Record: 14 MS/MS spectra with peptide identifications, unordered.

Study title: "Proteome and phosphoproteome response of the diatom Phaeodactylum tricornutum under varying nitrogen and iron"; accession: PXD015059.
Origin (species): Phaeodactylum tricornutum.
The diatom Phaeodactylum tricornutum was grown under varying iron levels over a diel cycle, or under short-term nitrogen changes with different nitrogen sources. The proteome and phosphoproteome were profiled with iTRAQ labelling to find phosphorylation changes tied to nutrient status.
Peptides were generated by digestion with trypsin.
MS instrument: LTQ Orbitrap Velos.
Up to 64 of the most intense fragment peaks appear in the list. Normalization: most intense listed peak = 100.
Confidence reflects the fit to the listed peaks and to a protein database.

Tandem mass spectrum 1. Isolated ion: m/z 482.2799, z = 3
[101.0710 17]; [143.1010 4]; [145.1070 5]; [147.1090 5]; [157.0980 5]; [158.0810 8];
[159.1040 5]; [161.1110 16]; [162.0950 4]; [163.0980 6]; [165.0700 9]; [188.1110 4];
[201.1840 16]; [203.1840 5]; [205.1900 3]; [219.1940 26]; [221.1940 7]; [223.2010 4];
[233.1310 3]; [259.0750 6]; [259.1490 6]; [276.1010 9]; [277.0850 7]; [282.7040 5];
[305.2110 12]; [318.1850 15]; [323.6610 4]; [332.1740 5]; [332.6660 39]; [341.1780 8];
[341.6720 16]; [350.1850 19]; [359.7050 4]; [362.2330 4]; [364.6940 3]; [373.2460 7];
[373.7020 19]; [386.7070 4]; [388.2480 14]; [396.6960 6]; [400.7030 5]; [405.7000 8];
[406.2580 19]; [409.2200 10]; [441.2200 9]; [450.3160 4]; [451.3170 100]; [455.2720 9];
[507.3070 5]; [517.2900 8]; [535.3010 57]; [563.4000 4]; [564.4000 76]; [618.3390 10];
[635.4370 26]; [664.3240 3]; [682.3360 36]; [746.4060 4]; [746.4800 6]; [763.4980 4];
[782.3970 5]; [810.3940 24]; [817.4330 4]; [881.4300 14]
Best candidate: (+304.21)-TEM(+15.99)QALK(+304.21)
How sure: firm
Not ruled out: none
Precursor error: -2.6 ppm
Explained intensity: 55%
Backbone bonds with an ion: 6 of 6
From protein: Lipoprotein, type 6 (PHATRDRAFT_54971, B7G935)
Location: 99-105
Organism: Phaeodactylum tricornutum
Fragment matches:
101.0710 imm. Q
259.0750 int. EM(+15.99)-H2O
276.1010 int. M(+15.99)Q
277.0850 int. EM(+15.99)
282.7040 y2^2+
305.2110 intact tag
406.2580 b1
451.3170 y1
507.3070 a2
517.2900 b2-H2O
535.3010 b2
564.4000 y2
618.3390 b3-CH4SO
635.4370 y3
664.3240 b3-H2O
682.3360 b3
763.4980 y4
782.3970 a4
810.3940 b4
817.4330 b5-CH4SO
881.4300 b5

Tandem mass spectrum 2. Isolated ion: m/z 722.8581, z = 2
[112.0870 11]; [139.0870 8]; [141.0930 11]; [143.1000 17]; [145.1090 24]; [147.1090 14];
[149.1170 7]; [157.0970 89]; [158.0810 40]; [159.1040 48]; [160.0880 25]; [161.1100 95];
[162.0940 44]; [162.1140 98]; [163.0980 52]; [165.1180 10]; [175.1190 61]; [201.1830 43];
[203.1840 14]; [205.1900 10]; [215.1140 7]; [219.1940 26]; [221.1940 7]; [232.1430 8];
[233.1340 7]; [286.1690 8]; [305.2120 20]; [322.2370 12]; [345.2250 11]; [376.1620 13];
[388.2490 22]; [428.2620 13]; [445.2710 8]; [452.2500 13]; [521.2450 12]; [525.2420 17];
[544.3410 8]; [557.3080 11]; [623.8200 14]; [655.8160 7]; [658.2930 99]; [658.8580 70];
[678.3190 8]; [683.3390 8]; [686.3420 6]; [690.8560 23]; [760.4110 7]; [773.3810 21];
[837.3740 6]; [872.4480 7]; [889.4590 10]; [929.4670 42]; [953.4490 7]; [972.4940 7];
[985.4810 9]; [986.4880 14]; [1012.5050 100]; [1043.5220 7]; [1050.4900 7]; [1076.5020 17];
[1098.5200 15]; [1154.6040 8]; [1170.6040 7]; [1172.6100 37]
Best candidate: (+304.21)-M(+15.99)GVSEEM(+15.99)LGR
How sure: good
Not ruled out: none
Precursor error: +0.8 ppm
Explained intensity: 19%
Backbone bonds with an ion: 6 of 9
From protein: Vacuolar proton pump subunit B (PHATRDRAFT_24978, B7FQQ8)
Location: 107-116
Organism: Phaeodactylum tricornutum
Fragment matches:
112.0870 imm. R-NH3
175.1190 y1
215.1140 y2-NH3
232.1430 y2
305.2120 intact tag
345.2250 y3
428.2620 y4-CH4SO
445.2710 b2-CH4SO
452.2500 b1
544.3410 b3-CH4SO
557.3080 y5-CH4SO
690.8560 precursor-CH4SO^2+
760.4110 b5-CH4SO
773.3810 y7-CH4SO
837.3740 y7
872.4480 y8-CH4SO
889.4590 b6-CH4SO
929.4670 y9-CH4SO
953.4490 b6

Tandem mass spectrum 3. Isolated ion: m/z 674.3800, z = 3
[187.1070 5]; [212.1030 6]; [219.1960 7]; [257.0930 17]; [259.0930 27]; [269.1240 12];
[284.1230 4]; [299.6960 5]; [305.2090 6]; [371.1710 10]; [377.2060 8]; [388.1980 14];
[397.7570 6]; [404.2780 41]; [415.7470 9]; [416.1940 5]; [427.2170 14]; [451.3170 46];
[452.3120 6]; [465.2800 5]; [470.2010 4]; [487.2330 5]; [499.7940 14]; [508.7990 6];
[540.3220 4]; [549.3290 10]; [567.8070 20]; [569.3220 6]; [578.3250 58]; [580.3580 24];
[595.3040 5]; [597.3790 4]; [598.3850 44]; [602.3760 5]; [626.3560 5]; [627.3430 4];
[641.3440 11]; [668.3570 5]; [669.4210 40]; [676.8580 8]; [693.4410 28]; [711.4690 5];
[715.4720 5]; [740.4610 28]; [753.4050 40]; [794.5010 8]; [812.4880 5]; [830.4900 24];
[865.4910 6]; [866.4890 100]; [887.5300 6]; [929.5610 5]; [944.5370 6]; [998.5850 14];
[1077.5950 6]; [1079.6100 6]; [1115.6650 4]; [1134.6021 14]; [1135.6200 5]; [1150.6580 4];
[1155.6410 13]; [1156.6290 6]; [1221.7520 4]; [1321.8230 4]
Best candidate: (+304.21)-TFAEIPNGFAAFK(+304.21)
How sure: firm
Not ruled out: none
Precursor error: -3.0 ppm
Explained intensity: 49%
Backbone bonds with an ion: 8 of 12
Fragment matches:
212.1030 int. PN
269.1240 int. PNG
299.6960 y2^2+
305.2090 intact tag
416.1940 int. PNGF
451.3170 y1
578.3250 y8^2+
598.3850 y2
626.3560 y9-NH3^2+
669.4210 y3
740.4610 y4
753.4050 b4
866.4890 b5
887.5300 y5
1077.5950 b7
1134.6021 b8
1155.6410 y8

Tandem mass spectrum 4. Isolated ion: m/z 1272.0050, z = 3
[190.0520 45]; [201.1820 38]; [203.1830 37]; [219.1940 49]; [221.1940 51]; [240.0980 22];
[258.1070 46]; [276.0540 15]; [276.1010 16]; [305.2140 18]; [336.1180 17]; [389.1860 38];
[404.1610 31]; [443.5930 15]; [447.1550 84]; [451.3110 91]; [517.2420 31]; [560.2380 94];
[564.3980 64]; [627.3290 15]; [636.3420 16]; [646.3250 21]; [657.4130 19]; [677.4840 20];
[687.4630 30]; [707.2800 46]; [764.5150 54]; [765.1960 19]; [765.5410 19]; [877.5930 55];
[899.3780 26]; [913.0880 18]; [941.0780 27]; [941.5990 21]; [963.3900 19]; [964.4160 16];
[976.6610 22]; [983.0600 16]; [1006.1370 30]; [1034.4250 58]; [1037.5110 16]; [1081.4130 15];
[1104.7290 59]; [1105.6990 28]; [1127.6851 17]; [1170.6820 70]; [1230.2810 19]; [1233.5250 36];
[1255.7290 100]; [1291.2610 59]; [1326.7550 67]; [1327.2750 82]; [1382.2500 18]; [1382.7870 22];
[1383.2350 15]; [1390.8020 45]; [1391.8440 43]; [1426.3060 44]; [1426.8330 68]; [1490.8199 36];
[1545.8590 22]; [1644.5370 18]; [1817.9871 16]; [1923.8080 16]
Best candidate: (+42.01)-M(+15.99)EQLM(+15.99)QQAQAAGLSQDEGK(+304.21)SSLGAVLSLLK(+304.21)
How sure: firm
Not ruled out: none
Precursor error: -4.8 ppm
Explained intensity: 59%
Backbone bonds with an ion: 17 of 29
From protein: Uncharacterized protein (PTTT1_LOCUS16923, A0A8J9TAJ6)
Location: 1-30
Organism: Phaeodactylum tricornutum
Fragment matches:
190.0520 b1
240.0980 int. EQ-H2O
258.1070 int. EQ
276.1010 int. M(+15.99)Q
305.2140 intact tag
389.1860 int. QLM(+15.99)
404.1610 int. M(+15.99)QQ
447.1550 b3
451.3110 y1
517.2420 int. QLM(+15.99)Q
560.2380 b4
564.3980 y2
677.4840 y3
707.2800 b5
764.5150 y4
877.5930 y5
963.3900 b7
976.6610 y6
1034.4250 b8
1104.7290 y8
1170.6820 y17^2+
1233.5250 b10
1255.7290 y19^2+
1291.2610 y20^2+
1326.7550 y21^2+
1390.8020 y22^2+
1426.3060 y23^2+
1545.8590 y25-NH3^2+

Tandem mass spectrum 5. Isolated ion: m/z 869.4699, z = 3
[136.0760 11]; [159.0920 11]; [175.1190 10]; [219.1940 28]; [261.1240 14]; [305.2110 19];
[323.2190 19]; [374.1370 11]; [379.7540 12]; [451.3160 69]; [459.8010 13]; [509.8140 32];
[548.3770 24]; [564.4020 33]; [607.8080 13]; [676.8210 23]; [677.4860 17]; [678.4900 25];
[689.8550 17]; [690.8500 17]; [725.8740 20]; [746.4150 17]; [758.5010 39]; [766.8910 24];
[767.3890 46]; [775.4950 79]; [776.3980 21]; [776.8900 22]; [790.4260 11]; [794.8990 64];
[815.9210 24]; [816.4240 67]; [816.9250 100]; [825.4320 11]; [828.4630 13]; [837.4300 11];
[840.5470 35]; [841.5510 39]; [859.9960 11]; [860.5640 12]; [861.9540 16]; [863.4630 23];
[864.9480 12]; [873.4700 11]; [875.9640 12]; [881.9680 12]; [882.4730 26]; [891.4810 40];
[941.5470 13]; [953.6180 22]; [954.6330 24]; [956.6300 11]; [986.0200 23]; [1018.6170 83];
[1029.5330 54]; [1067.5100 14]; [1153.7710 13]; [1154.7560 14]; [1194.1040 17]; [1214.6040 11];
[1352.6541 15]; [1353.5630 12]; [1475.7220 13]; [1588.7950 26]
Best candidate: (+304.21)-ALDAYNDFFNLPYPLPK(+304.21)
How sure: good
Not ruled out: none
Precursor error: -6.3 ppm
Explained intensity: 24%
Backbone bonds with an ion: 7 of 16
From protein: Aminopeptidase (PHATRDRAFT_29758, B7G824)
Location: 259-275
Organism: Phaeodactylum tricornutum
Fragment matches:
136.0760 imm. Y
305.2110 intact tag
379.7540 y4^2+
451.3160 y1
509.8140 y6^2+
548.3770 y2
758.5010 y4
863.4630 precursor-H2O^3+
875.9640 y12-H2O^2+
1018.6170 y6
1067.5100 b7
1214.6040 b8
1475.7220 b10
1588.7950 b11

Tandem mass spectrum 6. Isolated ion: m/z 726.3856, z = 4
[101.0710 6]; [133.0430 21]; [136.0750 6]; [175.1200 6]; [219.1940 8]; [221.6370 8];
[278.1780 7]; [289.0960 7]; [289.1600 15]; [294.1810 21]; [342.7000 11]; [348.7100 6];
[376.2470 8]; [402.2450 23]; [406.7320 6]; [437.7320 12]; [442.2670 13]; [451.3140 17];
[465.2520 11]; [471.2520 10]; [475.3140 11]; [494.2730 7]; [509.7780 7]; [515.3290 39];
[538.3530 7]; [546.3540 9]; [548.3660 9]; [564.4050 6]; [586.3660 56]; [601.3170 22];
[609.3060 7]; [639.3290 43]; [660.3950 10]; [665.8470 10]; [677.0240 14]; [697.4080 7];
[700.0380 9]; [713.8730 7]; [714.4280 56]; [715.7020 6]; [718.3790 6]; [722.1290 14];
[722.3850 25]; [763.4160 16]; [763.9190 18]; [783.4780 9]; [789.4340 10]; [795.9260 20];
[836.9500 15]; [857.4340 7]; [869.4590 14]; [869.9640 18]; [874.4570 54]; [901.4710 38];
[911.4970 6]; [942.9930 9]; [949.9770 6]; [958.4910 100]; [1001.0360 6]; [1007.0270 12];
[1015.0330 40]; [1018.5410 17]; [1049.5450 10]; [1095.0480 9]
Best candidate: (+304.21)-HIEQELTRDVFENLC(+57.02)QALINR
How sure: firm
Not ruled out: none
Precursor error: +2.0 ppm
Explained intensity: 70%
Backbone bonds with an ion: 17 of 20
From protein: Chaperone protein dnaK (dnaK, A0T0H7)
Location: 290-310
Organism: Phaeodactylum tricornutum
Fragment matches:
101.0710 imm. Q
133.0430 imm. C(cam)
175.1200 y1
221.6370 b1^2+
278.1780 b2^2+
289.0960 int. C(+57.02)Q
289.1600 y2
342.7000 b3^2+
402.2450 y3
406.7320 b4^2+
437.7320 y7^2+
442.2670 b1
471.2520 b5^2+
494.2730 y8^2+
515.3290 y4
586.3660 y5
601.3170 b12^3+
639.3290 b13^3+
677.0240 b14^3+
713.8730 b9^2+
714.4280 y6
722.1290 precursor-NH3^4+
722.3850 precursor-NH3^4+ iso1
763.4160 b10^2+
763.9190 b10^2+ iso1
836.9500 b11^2+
857.4340 y7-NH3
874.4570 y7
901.4710 b12^2+
949.9770 b13-NH3^2+
958.4910 b13^2+
1015.0330 b14^2+
1095.0480 b15^2+

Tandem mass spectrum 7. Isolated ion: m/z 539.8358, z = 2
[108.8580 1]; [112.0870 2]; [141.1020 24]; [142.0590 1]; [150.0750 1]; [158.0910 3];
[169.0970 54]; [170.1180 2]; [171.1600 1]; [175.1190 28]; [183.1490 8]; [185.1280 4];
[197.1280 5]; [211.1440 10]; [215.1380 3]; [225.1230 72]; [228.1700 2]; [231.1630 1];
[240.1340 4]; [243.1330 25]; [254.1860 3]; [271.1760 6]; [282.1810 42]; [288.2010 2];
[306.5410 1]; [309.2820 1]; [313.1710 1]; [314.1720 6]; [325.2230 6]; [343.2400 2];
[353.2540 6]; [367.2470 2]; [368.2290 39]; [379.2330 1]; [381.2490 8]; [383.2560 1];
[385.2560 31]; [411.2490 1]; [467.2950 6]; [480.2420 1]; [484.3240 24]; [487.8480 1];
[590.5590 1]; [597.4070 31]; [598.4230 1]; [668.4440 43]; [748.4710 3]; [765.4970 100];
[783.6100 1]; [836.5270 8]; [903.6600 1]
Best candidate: (+42.01)-SIAPAIVPLR
How sure: firm
Not ruled out: none
Precursor error: +2.2 ppm
Explained intensity: 94%
Backbone bonds with an ion: 8 of 9
From protein: Homoserine dehydrogenase (PTTT1_LOCUS41550, A0A8J9X791)
Location: 2-11
Organism: Phaeodactylum tricornutum
Fragment matches:
112.0870 imm. R-NH3
141.1020 int. AP-CO
158.0910 y1-NH3
169.0970 int. AP
175.1190 y1
183.1490 int. PL-CO
185.1280 int. IA
197.1280 int. VP
211.1440 int. PL
215.1380 a2
225.1230 b2-H2O
240.1340 int. APA
243.1330 b2
271.1760 y2-NH3
282.1810 int. IAP
288.2010 y2
314.1720 b3
367.2470 y3-H2O
368.2290 y3-NH3
381.2490 int. PAIV
383.2560 y7^2+
385.2560 y3
467.2950 y4-NH3
484.3240 y4
597.4070 y5
668.4440 y6
748.4710 y7-NH3
765.4970 y7
836.5270 y8

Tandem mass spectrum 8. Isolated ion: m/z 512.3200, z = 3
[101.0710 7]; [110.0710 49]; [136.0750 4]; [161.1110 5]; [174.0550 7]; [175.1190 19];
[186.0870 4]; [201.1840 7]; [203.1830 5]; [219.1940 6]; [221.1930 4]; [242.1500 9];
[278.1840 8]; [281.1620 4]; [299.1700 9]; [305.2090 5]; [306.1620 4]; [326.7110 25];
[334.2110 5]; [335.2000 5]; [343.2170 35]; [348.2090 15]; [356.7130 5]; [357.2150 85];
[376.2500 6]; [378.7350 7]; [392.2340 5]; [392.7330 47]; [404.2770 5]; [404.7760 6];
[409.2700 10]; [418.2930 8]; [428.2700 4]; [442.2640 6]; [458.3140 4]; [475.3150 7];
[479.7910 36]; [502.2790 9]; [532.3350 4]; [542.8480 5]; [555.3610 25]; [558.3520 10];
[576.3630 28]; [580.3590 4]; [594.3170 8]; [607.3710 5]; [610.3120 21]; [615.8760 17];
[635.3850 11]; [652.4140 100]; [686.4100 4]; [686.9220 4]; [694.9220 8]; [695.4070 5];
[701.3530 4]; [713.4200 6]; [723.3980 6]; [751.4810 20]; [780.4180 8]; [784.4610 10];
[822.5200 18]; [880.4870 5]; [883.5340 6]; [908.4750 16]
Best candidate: (+304.21)-AK(+304.21)LYYLR
How sure: good
Not ruled out: none
Precursor error: -7.2 ppm
Explained intensity: 8%
Backbone bonds with an ion: 4 of 6
From protein: Large ribosomal subunit protein bL19c (rpl19, A0T0C7)
Location: 100-106
Organism: Phaeodactylum tricornutum
Fragment matches:
136.0750 imm. Y
175.1190 y1
305.2090 intact tag
376.2500 b1
404.7760 b2^2+
542.8480 b4^2+
580.3590 y6^2+
615.8760 b5-NH3^2+

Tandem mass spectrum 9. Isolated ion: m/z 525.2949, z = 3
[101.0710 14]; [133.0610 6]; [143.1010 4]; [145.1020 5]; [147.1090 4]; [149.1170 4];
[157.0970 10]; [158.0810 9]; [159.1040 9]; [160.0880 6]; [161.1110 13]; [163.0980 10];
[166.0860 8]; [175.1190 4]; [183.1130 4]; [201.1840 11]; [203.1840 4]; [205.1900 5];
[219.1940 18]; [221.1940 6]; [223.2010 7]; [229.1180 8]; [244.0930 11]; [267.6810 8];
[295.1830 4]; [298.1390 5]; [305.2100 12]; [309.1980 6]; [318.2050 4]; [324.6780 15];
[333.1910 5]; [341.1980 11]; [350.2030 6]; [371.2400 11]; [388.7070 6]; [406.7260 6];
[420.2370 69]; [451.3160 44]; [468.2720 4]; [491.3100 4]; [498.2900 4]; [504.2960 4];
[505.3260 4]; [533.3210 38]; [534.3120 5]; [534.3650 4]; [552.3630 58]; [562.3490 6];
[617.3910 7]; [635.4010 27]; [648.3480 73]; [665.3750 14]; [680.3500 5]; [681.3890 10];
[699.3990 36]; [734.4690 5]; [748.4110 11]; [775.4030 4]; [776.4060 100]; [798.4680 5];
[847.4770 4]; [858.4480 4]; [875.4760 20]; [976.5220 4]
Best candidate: (+304.21)-DIDQVM(+15.99)TK(+304.21)
How sure: firm
Not ruled out: none
Precursor error: -0.9 ppm
Explained intensity: 68%
Backbone bonds with an ion: 7 of 7
From protein: Lipoprotein, type 6 (PHATRDRAFT_54971, B7G935)
Location: 226-233
Organism: Phaeodactylum tricornutum
Fragment matches:
101.0710 imm. Q
229.1180 int. ID
244.0930 int. DQ
267.6810 y2-H2O^2+
305.2100 intact tag
318.2050 y3-CH4SO^2+
341.1980 y3-H2O^2+
350.2030 y3^2+
420.2370 b1
451.3160 y1
505.3260 a2
533.3210 b2
552.3630 y2
635.4010 y3-CH4SO
648.3480 b3
681.3890 y3-H2O
699.3990 y3
734.4690 y4-CH4SO
748.4110 a4
776.4060 b4
798.4680 y4
847.4770 a5
858.4480 b5-NH3
875.4760 b5

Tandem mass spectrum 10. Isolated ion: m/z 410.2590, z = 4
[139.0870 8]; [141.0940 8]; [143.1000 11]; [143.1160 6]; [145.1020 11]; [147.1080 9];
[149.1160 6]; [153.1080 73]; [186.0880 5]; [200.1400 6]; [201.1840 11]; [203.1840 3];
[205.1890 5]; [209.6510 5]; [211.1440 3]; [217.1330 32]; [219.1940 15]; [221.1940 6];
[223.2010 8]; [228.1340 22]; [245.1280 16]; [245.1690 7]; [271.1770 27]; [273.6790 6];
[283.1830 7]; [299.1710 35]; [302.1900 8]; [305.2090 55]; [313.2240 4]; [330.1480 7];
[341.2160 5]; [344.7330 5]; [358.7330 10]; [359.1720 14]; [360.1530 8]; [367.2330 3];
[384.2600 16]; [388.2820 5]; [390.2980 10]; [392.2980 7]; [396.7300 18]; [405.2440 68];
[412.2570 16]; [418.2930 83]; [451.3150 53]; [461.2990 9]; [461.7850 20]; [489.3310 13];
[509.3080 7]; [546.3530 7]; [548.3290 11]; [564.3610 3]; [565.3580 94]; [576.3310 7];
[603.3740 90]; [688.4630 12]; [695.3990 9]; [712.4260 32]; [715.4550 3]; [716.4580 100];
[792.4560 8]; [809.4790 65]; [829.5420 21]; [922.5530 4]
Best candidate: (+304.21)-IAGGILPFNK(+304.21)
How sure: firm
Not ruled out: none
Precursor error: -3.5 ppm
Explained intensity: 72%
Backbone bonds with an ion: 9 of 9
From protein: Carbamoyl phosphate synthase arginine-specific large chain (PHATRDRAFT_24195, B7GEG8)
Location: 886-895
Organism: Phaeodactylum tricornutum
Fragment matches:
186.0880 int. AGG
211.1440 int. LP
217.1330 int. PF-CO
228.1340 int. GGI
245.1280 int. PF
283.1830 y2^2+
299.1710 int. AGGI
305.2090 intact tag
341.2160 int. GGIL
359.1720 int. PFN
390.2980 a1
396.7300 y4-NH3^2+
405.2440 y4^2+
418.2930 b1
451.3150 y1
461.7850 y5^2+
489.3310 b2
546.3530 b3
548.3290 y2-NH3
565.3580 y2
603.3740 b4
688.4630 a5
695.3990 y3-NH3
712.4260 y3
716.4580 b5
792.4560 y4-NH3
809.4790 y4
829.5420 b6

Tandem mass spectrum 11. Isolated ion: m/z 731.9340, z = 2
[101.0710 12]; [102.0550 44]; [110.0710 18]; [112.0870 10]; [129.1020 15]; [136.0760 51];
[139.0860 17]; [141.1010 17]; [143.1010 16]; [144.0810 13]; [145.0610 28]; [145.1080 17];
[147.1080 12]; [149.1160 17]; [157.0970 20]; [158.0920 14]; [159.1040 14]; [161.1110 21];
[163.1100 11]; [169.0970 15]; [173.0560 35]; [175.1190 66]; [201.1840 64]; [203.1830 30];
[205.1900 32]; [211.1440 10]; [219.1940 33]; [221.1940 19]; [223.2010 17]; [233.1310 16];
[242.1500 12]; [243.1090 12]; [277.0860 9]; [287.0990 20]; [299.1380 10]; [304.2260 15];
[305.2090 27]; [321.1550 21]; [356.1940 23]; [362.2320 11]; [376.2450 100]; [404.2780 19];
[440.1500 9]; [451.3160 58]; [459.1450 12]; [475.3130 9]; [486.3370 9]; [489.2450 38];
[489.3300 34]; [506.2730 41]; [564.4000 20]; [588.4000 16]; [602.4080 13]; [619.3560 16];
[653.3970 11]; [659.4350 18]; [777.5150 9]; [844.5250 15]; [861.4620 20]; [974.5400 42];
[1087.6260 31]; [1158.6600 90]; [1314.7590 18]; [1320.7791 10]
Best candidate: (+304.21)-AILQNLPAYR
How sure: firm
Not ruled out: none
Precursor error: -5.2 ppm
Explained intensity: 36%
Backbone bonds with an ion: 6 of 9
From protein: Photosystem I reaction center subunit XI (psaL, A0T0M6)
Location: 29-38
Organism: Phaeodactylum tricornutum
Fragment matches:
101.0710 imm. Q
112.0870 imm. R-NH3
136.0760 imm. Y
158.0920 y1-NH3
175.1190 y1
321.1550 y2-NH3
356.1940 int. LQN
376.2450 b1
489.2450 y4-NH3
489.3300 b2
506.2730 y4
602.4080 b3
619.3560 y5
844.5250 b5
861.4620 y7
974.5400 y8
1087.6260 y9

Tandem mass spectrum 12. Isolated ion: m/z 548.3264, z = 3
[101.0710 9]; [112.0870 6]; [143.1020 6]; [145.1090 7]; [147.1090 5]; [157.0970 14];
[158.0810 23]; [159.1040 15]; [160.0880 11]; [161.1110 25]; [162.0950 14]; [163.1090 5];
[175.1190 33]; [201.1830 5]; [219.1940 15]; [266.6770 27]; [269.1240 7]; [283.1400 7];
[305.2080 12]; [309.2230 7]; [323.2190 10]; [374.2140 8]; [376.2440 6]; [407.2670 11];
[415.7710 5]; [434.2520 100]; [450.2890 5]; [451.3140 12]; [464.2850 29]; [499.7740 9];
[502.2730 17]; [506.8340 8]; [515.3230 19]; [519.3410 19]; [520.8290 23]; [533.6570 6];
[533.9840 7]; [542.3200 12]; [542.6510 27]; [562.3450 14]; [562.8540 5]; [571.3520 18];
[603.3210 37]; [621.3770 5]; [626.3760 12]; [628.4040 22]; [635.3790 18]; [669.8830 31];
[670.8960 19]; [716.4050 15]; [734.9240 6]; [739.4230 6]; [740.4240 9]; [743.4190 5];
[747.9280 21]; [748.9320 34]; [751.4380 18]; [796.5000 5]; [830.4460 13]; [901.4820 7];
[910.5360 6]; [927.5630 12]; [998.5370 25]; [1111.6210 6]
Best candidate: (+304.21)-ARLPANLTQAQR
How sure: firm
Not ruled out: none
Precursor error: -0.5 ppm
Explained intensity: 51%
Backbone bonds with an ion: 11 of 11
From protein: phosphogluconate dehydrogenase (NADP(+)-dependent, decarboxylating) (PTTT1_LOCUS6543, A0A8J9RZK2)
Location: 257-268
Organism: Phaeodactylum tricornutum
Fragment matches:
101.0710 imm. Q
112.0870 imm. R-NH3
175.1190 y1
266.6770 b2^2+
283.1400 int. PAN
323.2190 b3^2+
374.2140 y3
376.2440 b1
407.2670 b5^2+
464.2850 b6^2+
499.7740 y9^2+
502.2730 y4
515.3230 b2-NH3
520.8290 b7^2+
542.3200 precursor-H2O^3+
542.6510 precursor-NH3^3+
562.3450 b8-H2O^2+
571.3520 b8^2+
603.3210 y5
626.3760 b9-H2O^2+
628.4040 b3-NH3
635.3790 b9^2+
670.8960 b10^2+
716.4050 y6
734.9240 b11^2+
796.5000 b5-NH3
830.4460 y7
901.4820 y8
910.5360 b6-NH3
927.5630 b6
998.5370 y9
1111.6210 y10

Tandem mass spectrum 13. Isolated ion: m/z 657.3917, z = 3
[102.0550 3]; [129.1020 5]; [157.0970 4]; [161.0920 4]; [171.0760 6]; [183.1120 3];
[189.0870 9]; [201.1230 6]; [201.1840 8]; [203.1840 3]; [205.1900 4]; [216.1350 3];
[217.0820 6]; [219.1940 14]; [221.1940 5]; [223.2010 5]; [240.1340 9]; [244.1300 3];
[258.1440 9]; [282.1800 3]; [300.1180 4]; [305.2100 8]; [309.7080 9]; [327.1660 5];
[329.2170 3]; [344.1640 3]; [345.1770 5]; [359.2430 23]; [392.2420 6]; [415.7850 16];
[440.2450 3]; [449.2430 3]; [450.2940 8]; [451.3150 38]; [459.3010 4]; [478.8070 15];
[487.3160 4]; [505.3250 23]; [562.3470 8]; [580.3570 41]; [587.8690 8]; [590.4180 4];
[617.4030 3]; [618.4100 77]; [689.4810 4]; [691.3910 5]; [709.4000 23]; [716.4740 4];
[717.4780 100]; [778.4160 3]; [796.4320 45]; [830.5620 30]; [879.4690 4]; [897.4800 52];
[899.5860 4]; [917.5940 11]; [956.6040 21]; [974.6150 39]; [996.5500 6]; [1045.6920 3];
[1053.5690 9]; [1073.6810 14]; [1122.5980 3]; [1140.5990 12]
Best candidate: (+304.21)-SLLVLSGVTSEEK(+304.21)
How sure: firm
Not ruled out: none
Precursor error: -1.2 ppm
Explained intensity: 82%
Backbone bonds with an ion: 12 of 12
From protein: 2-phosphoglycolate phosphatase (PGP, B7S3Q2)
Location: 272-284
Organism: Phaeodactylum tricornutum
Fragment matches:
102.0550 imm. E
129.1020 int. GV-CO
157.0970 int. GV
161.0920 int. TS-CO
171.0760 int. TS-H2O
183.1120 int. LS-H2O
189.0870 int. TS
201.1230 int. LS
217.0820 int. SE
240.1340 int. LSG-H2O
244.1300 int. SGV
258.1440 int. LSG
305.2100 intact tag
345.1770 int. SGVT
392.2420 b1
449.2430 y5^2+
451.3150 y1
487.3160 b2-H2O
505.3250 b2
562.3470 y2-H2O
580.3570 y2
590.4180 a3
618.4100 b3
689.4810 a4
691.3910 y3-H2O
709.4000 y3
717.4780 b4
778.4160 y4-H2O
796.4320 y4
830.5620 b5
879.4690 y5-H2O
897.4800 y5
899.5860 b6-H2O
917.5940 b6
956.6040 b7-H2O
974.6150 b7
996.5500 y6
1045.6920 a8
1053.5690 y7
1073.6810 b8
1122.5980 y8-H2O
1140.5990 y8

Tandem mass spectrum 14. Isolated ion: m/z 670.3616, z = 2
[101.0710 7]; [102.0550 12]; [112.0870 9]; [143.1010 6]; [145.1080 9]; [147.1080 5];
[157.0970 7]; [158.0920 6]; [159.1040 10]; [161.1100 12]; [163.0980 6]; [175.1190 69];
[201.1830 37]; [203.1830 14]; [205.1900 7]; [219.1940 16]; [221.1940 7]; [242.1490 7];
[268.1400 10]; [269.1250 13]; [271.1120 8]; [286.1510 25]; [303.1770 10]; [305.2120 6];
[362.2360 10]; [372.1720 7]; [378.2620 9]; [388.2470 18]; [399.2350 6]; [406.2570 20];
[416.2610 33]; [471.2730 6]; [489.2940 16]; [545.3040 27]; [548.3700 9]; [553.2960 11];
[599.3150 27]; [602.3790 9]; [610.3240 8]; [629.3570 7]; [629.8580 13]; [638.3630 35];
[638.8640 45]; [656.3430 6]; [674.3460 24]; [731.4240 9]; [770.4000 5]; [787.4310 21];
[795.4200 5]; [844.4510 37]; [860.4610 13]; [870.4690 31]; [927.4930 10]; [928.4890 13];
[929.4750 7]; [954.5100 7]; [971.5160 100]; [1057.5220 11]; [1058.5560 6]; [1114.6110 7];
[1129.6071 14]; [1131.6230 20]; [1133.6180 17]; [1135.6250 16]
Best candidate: (+304.21)-TM(+15.99)IEELQR
How sure: firm
Not ruled out: none
Precursor error: -2.5 ppm
Explained intensity: 46%
Backbone bonds with an ion: 7 of 7
Fragment matches:
101.0710 imm. Q
102.0550 imm. E
112.0870 imm. R-NH3
158.0920 y1-NH3
175.1190 y1
286.1510 y2-NH3
303.1770 y2
305.2120 intact tag
378.2620 a1
399.2350 y3-NH3
406.2570 b1
416.2610 y3
489.2940 b2-CH4SO
545.3040 y4
553.2960 b2
602.3790 b3-CH4SO
638.3630 precursor-CH4SO^2+
638.8640 precursor-CH4SO^2+ iso1
674.3460 y5
731.4240 b4-CH4SO
770.4000 y6-NH3
787.4310 y6
795.4200 b4
860.4610 b5-CH4SO
870.4690 y7-CH4SO